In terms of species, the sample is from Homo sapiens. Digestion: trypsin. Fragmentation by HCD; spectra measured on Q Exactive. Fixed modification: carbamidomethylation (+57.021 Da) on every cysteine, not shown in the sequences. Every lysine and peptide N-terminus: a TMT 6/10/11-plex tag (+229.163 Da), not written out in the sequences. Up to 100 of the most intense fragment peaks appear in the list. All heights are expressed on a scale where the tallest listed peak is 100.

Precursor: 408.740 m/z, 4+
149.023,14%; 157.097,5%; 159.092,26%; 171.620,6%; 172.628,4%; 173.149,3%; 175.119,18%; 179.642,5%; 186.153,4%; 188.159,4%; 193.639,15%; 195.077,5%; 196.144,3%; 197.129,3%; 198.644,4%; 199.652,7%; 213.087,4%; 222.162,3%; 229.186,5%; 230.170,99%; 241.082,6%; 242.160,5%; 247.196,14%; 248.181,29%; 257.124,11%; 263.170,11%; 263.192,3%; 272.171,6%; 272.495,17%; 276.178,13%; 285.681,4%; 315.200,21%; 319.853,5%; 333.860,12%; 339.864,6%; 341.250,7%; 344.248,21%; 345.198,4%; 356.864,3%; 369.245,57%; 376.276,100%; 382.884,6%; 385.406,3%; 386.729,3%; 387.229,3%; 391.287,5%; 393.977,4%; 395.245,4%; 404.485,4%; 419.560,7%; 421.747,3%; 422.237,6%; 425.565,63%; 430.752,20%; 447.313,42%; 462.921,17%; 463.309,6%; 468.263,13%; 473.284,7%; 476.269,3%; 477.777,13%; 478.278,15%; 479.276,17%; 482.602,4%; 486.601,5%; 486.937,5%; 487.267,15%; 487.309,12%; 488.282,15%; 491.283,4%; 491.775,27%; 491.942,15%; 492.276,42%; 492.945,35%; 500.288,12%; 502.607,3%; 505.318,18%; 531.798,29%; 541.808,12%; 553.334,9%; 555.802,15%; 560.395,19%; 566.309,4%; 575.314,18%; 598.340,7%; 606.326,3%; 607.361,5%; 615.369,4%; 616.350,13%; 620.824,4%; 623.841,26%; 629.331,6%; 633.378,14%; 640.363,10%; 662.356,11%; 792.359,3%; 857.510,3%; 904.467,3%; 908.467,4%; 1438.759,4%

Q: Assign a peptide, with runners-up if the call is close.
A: RPSSWRQEK (firm)

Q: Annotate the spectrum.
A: 159.092 -> immonium W | 193.639 -> b1^2 | 230.170 -> whole tag | 285.681 -> b3^2 | 333.860 -> b6^3 | 376.276 -> y1 | 386.729 -> y4-NH3^2 | 387.229 -> y4-NH3^2+i | 395.245 -> y4^2 | 404.485 -> precursor-NH3^4 | 419.560 -> b8^3 | 422.237 -> b5^2 | 479.276 -> y5-H2O^2 | 487.309 -> y2-H2O | 488.282 -> y5^2 | 491.283 -> b6-H2O^2 | 491.775 -> b6-NH3^2 | 500.288 -> b6^2 | 505.318 -> y2 | 531.798 -> y6^2 | 553.334 -> b3-NH3 | 555.802 -> b7-NH3^2 | 566.309 -> y7-H2O^2 | 575.314 -> y7^2 | 615.369 -> y3-H2O | 616.350 -> y3-NH3 | 623.841 -> y8^2 | 633.378 -> y3 | 640.363 -> b4-NH3

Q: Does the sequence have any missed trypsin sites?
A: 1, on the C-terminal side of R6.

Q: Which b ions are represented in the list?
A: b1, b3, b5, b6 and b8.

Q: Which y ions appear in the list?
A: y1, y2, y3, y4, y5, y6, y7 and y8.